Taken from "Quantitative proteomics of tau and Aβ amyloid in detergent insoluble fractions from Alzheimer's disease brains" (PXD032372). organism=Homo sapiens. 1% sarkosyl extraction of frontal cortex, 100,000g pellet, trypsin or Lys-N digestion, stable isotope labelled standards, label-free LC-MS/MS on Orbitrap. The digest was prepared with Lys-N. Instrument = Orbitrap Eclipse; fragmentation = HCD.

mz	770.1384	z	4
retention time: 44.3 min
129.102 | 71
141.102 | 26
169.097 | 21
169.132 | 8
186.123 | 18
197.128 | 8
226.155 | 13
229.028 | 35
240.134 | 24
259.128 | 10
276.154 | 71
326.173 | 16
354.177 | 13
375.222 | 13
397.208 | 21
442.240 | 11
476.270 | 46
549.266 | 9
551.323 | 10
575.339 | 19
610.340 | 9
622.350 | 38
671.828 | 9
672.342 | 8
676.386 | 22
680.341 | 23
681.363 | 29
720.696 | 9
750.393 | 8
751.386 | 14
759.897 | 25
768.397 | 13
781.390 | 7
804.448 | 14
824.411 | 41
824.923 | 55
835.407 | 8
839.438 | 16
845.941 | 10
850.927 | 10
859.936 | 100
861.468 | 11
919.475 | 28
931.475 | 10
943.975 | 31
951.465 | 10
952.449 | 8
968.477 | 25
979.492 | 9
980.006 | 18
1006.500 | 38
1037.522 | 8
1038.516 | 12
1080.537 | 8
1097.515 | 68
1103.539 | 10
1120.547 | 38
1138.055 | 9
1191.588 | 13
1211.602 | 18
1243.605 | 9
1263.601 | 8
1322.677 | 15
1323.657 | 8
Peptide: K(cam)AQGPAASAEEPKPVEAPAANSDQTVTVKE, low, 60%; else (cam)-KAQGPAASAEEPKPVEAPAANSDQTVTVKE, very low, 20%
The doubt is over which residue is modified.
Observed mass: 3076.524 Da
Peak labels under the best match:
internal PA-CO: 141.102
internal PA: 169.097
internal PV-CO: 169.132
internal PV: 197.128
internal PK: 226.155
b2-NH3: 240.134
y2-NH3: 259.128
y2: 276.154
internal PVE: 326.173
internal AQGP: 354.177
y3: 375.222
internal PVEA: 397.208
b4: 442.240
y4: 476.270
b11++: 549.266
y5: 575.339
b6: 610.340
internal PKPVEA: 622.350
y13-NH3++: 671.828
y6: 676.386
y13++: 680.341
b7: 681.363
b8-H2O: 750.393
b8-NH3: 751.386
b15++: 759.897
b8: 768.397
y7: 804.448
b16++: 824.411
b9: 839.438
b17-H2O++: 850.927
b17++: 859.936
y8: 919.475
b19++: 943.975
b10-NH3: 951.465
b10: 968.477
b20++: 979.492
y9: 1006.500
b11: 1097.515
y10-NH3: 1103.539
y10: 1120.547
y11: 1191.588
b25-NH3++: 1243.605
b13: 1322.677